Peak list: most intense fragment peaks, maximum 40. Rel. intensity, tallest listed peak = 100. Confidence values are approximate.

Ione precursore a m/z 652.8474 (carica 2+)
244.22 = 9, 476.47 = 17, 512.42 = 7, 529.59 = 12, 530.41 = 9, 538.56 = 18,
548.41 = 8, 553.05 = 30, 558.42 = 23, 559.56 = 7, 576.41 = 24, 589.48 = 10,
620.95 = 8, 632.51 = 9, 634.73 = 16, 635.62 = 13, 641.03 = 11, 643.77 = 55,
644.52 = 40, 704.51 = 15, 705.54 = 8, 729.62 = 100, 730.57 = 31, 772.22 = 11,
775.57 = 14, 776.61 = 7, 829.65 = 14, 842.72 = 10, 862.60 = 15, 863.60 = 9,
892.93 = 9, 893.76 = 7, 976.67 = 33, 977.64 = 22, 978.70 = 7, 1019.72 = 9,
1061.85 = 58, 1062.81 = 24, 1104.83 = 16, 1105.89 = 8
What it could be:
  TVDM(+15.99)LPGVTVTR | 99%
Modified residues: oxidation on M4
Chemical formula: C55H97N15O19S
Matched intensity: 43%
Bonds covered: 5 of 11
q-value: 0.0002
Precursor neutral mass: 1303.680 Da
Order not shown by the fragments: T1-V2, D3-M4, G7-V8, T9-R12
Explained peaks:
476.47  y4
548.41  a5
553.05  y10^2
558.42  b5-H2O
559.56  b5-H2O 13C
576.41  b5
632.51  y6
643.77  p-H2O^2
729.62  y7
829.65  b8
842.72  y8
1104.83  y10
1105.89  y10 13C

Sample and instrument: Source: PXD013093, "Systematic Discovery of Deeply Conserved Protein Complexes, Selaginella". Taxon: Selaginella moellendorffii. Recorded for this sample: run type: fraction series; material: green tissue; extract: native protein extract, size exclusion chromatography; fraction: SEC fraction 20. The protease used was trypsin. Data were collected on Orbitrap Fusion Lumos. MS2 resolution: low (0.5 m/z tolerance).